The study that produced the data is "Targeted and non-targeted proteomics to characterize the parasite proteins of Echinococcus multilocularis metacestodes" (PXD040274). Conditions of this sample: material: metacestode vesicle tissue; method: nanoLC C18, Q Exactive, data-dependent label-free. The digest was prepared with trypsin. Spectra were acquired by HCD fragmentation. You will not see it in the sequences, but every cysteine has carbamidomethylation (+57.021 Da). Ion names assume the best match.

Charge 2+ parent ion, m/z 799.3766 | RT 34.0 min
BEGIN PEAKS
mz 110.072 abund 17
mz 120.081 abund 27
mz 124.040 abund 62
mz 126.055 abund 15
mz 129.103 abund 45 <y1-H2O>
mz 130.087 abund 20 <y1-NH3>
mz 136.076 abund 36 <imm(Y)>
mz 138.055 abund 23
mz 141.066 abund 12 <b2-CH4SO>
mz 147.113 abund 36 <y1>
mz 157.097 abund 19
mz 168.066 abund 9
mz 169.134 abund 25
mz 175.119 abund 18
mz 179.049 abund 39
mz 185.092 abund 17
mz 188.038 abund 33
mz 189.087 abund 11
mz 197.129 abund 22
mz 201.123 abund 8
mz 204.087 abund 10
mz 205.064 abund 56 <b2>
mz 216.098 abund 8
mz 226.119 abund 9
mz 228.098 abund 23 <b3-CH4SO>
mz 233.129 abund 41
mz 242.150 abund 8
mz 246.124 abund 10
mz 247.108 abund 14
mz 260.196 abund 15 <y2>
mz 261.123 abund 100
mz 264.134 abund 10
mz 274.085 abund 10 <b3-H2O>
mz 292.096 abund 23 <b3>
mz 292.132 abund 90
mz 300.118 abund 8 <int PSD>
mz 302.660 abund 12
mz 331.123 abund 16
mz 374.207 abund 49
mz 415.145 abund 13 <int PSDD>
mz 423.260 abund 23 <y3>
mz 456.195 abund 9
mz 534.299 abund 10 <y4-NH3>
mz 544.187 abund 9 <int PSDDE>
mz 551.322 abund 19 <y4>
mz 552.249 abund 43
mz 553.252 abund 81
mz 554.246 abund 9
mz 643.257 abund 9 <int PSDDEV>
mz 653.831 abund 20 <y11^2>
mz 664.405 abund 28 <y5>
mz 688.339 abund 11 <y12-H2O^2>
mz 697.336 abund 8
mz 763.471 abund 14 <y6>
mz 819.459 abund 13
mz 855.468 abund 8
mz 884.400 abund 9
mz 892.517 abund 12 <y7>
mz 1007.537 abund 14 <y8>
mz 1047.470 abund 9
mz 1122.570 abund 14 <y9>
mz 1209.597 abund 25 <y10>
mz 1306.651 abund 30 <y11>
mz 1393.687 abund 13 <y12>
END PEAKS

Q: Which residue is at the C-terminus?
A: That is lysine (K).

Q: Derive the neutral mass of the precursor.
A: Mass (neutral) 1596.739 Da, computed as (m/z − 1.00728) × 2.

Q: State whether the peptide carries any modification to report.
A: Yes: oxidation on M2.

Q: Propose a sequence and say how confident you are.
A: GM(ox)SPSDDEVLQYIK
Estimated probability: 99%

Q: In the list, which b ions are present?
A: b2 and b3.

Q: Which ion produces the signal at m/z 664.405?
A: The peak at m/z 664.405 is y5: the last 5 residues (LQYIK), charge 1+.